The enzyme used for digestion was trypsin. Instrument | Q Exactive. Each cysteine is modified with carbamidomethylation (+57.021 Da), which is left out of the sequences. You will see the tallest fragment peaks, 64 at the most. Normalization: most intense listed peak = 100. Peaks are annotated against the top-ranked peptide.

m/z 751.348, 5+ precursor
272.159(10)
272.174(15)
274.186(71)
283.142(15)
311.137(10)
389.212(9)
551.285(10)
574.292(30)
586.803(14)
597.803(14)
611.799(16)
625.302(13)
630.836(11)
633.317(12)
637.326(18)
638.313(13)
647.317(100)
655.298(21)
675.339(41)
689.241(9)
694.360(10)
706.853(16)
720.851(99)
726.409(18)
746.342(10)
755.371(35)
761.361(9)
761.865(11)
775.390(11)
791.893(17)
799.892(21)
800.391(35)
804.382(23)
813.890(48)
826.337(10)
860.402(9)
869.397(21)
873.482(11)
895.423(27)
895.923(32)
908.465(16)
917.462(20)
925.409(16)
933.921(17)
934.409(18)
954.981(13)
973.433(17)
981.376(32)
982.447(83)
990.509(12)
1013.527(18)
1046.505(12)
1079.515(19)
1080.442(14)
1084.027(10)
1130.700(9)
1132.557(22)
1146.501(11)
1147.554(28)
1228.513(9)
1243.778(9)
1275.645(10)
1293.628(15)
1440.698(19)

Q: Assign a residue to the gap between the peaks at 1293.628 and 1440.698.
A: The observed gap, 147.070, agrees with the residue mass of phenylalanine (F), 147.068.

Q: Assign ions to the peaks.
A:
y2	274.186
y3	389.212
y5	574.292
b11(2+)	611.799
b12-H2O(2+)	638.313
b12(2+)	647.317
y17(3+)	655.298
y6	675.339
internal PESEMD	689.241
b6	694.360
b13(2+)	720.851
y13(2+)	761.361
y13(2+) M+1	761.865
y7	804.382
b14(2+)	813.890
y15(2+)	869.397
b15(2+)	895.423
b15(2+) M+1	895.923
y8	917.462
y16-NH3(2+)	925.409
y16(2+)	933.921
y17-H2O(2+)	973.433
y17(2+)	982.447
y9	1046.505
y10	1147.554
y11	1275.645
b12	1293.628
b13	1440.698

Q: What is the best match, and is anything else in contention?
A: ITDAHRPSGTWAFWYPESEMDKTELETGQDVR, strong

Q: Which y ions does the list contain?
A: y2, y3, y5, y6, y7, y8, y9, y10, y11, y13, y15, y16 and y17.

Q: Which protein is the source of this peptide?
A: Arpin (ARPIN, A0A671VZQ8), residues 128 to 159.